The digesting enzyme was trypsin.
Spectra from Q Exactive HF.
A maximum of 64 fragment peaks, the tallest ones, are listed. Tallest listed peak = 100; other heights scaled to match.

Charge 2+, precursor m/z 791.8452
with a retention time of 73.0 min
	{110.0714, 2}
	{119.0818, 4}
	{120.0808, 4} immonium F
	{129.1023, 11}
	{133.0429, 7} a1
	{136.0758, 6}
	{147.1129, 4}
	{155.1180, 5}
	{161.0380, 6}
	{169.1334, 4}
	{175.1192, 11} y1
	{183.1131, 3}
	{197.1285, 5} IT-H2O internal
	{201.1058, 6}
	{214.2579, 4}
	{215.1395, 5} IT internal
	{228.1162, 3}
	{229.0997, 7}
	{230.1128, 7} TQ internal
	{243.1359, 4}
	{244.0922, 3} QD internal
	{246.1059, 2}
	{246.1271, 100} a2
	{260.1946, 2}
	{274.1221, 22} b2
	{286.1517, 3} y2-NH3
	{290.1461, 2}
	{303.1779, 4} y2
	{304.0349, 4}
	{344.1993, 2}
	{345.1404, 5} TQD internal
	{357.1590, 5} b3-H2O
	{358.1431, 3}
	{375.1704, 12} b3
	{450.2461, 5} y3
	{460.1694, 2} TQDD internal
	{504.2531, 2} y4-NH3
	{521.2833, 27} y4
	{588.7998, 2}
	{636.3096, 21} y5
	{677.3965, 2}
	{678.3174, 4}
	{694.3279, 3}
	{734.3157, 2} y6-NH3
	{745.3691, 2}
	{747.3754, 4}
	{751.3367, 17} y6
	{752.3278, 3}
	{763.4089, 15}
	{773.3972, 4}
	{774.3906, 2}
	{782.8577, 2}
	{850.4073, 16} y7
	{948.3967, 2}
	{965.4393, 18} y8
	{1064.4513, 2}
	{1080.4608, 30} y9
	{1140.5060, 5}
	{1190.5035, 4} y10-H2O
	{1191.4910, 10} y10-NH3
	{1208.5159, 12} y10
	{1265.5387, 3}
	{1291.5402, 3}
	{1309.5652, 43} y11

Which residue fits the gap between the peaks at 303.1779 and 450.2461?
That is a gap of 147.0682, so it matches phenylalanine (F) (residue mass 147.0684).

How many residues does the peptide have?
13 amino acid residues.

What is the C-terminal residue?
The residue is arginine (R).

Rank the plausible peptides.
{"C(+57.02)ITQDDVN(+0.98)DAFQR": "99%"}